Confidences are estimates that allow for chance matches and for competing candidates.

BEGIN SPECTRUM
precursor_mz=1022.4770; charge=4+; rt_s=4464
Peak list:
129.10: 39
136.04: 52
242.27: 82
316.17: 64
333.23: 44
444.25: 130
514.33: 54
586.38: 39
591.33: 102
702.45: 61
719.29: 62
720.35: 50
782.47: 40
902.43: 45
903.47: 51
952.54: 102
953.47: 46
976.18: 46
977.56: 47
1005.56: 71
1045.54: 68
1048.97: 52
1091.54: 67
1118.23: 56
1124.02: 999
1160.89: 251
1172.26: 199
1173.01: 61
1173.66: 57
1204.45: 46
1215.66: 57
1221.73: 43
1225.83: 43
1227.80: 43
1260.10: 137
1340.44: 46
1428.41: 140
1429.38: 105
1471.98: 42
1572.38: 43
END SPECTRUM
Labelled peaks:
316.17 → b(3)
444.25 → b(4)
591.33 → b(5)
702.45 → b(6)-17
719.29 → b(6)
902.43 → y(8)
952.54 → y(25)^3+
1045.54 → y(18)^2+
1091.54 → y(29)^3+
1124.02 → y(20)^2+
1172.26 → y(21)^2+
1428.41 → y(25)^2+
1471.98 → y(26)^2+
Plausible peptides:
* SDLQFQPEEASPWTQPGVHGPWTELETHGSQTQPER - 90%
PTMs: none
Precursor error: +0.2 ppm
Backbone bonds with an ion: 11 of 35
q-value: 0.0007
Protein: Inositol-trisphosphate 3-kinase C (ITPKC, Q96DU7)
Position in protein: 152-187
Precursor neutral mass: 4085.879 Da
Residues whose order the peaks leave open: S1-L3, E8-A10, P12-Q15, G17-V18, H19-H28, G29-R36

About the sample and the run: Derived from Homo sapiens. Recorded for this sample: strain: HEK; material: cell lysate; extract: GFP-Trap immunoprecipitation, on-bead trypsin/LysC digest; time: 2 days after transfection. Proteolytic enzyme: trypsin. Tandem mass spectra were obtained on Orbitrap Fusion by means of HCD fragmentation. Fragment m/z values are accurate only to about 0.5.